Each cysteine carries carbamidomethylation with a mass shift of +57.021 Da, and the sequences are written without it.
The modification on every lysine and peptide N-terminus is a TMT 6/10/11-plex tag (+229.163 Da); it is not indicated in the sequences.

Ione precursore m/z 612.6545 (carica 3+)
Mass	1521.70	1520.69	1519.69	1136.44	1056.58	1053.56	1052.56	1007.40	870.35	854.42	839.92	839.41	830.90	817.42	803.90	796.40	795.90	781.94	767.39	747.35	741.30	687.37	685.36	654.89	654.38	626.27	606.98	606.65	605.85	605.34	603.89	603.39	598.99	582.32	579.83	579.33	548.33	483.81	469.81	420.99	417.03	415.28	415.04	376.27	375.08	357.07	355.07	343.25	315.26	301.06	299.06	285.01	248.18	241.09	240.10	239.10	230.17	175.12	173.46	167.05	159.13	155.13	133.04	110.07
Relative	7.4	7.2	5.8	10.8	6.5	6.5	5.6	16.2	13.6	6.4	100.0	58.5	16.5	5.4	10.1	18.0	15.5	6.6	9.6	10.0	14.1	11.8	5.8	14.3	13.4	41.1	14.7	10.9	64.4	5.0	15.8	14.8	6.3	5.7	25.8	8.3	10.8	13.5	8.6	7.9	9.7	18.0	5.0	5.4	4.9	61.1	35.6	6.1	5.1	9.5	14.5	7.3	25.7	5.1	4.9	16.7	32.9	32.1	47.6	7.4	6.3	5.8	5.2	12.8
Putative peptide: LKEHEDYCGAR (confident, 99%)
Calculated monoisotopic mass: 1834.9402 Da | Backbone bonds with an ion: 10 of 10 | From protein: TRAF-type zinc finger domain-containing protein 1 (TRAFD1, O14545) | Residues: 102-112 | Order not fixed by the main ion series: none
Fragment assignments: 605.85 = b6^2, 626.27 = y5, 230.17 = tag ion, 175.12 = y1, 796.40 = b9^2 iso1, 415.28 = b3^2, 1007.40 = y8, 795.90 = b9^2, 606.98 = parent-NH3^3, 741.30 = y6, 870.35 = y7, 483.81 = b4^2, 110.07 = imm H, 687.37 = b7^2, 606.65 = parent-H2O^3, 1136.44 = y9, 548.33 = b5^2, 747.35 = y10^2, 767.39 = b8^2, 343.25 = b1, 133.04 = imm C(cam), 315.26 = a1

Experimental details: The sample was obtained from Homo sapiens. Experimental condition: material: sperm from semen; clinical group: normal. The digest was prepared with trypsin. The spectra come from Orbitrap Fusion, and fragmentation was by HCD.